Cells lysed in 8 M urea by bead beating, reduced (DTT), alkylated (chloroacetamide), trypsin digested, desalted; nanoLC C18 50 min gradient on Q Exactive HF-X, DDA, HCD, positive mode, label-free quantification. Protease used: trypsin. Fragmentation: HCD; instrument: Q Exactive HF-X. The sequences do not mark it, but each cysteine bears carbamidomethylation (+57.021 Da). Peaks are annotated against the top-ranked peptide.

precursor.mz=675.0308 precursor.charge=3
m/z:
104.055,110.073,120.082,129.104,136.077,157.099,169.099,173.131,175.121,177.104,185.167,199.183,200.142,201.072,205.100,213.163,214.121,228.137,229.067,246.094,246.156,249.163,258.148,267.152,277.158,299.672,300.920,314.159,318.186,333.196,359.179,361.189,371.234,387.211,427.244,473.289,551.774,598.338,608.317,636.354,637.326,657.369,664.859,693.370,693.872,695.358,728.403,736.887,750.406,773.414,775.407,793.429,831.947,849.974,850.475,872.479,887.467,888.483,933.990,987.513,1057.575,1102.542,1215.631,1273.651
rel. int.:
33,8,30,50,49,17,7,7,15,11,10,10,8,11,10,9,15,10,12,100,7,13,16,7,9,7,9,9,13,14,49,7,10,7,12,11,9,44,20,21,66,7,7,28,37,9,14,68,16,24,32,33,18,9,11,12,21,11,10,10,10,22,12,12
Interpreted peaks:
y(1) +R	175.121
y(5)	637.326
y(6) +L	750.406
y(7) +H	887.467
y(9) +GI	1057.575
y(13)++	775.407
y(14)++ +L	831.947
y(16)++ +GF	933.990
b(2) +GV	157.099
b(3) +G	214.121
b(4) +F	361.189
b(12)	1273.651
b(13)++ +L	693.872
a(2)	129.104
a(4)	333.196
int(GFL)	318.186
imm M	104.055
imm H	110.073
imm F	120.082
imm Y	136.077
Call: GVGFLYISEGIHLPSFMR - 99%
PTMs: none
Monoisotopic mass: 2022.0397 Da
Backbone bonds with an ion: 9 of 17
Taxon: Carnobacterium maltaromaticum
Observed mass: 2022.071 Da